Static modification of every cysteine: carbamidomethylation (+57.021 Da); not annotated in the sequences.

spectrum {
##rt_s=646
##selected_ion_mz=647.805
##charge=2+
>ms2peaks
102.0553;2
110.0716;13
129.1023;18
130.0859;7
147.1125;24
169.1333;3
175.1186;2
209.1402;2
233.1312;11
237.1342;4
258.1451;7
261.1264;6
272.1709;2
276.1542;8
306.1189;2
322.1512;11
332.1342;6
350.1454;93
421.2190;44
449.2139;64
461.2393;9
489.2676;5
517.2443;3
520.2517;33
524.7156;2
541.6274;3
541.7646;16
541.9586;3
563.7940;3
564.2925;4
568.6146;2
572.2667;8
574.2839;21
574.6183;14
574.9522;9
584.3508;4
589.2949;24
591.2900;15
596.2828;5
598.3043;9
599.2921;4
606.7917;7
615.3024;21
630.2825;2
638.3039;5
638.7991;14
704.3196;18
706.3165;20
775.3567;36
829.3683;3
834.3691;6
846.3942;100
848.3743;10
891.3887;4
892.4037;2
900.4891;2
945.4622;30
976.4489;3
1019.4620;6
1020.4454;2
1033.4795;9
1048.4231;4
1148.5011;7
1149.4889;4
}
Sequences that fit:
#1 [Gln->pyro-Glu]-QTHVAADQGQEK: 0.99
Chemical formula: C53H83N17O21
Monoisotopic mass: 1293.5949 Da
Matched intensity: 78%
Bonds covered: 10 of 11
Species: Homo sapiens
Marked peaks:
846.3942  y8
350.1454  b3
449.2139  b4
421.2190  a4
775.3567  y7
520.2517  b5
945.4622  y9
147.1125  y1
589.2949  y5
706.3165  b7
129.1023  y1-H2O
704.3196  y6
541.7646  y10^2
591.2900  b6
638.7991  prec-H2O^2
110.0716  immonium H
322.1512  a3
461.2393  y4
276.1542  y2
572.2667  y5-NH3
130.0859  y1-NH3
1148.5011  b11
258.1451  y2-H2O
1019.4620  b10
332.1342  b3-H2O
834.3691  b8
237.1342  int HV
891.3887  b9
829.3683  y8-NH3
209.1402  int HV-CO
102.0553  immonium E

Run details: The sample was taken from Homo sapiens. Experimental condition: strain: U2OS; treatment: hydroxyurea; time: 24 h; extract: His10-SUMO-2 conjugate purification (denaturing). Protein cleavage by trypsin. The technique used to fragment the peptides was HCD.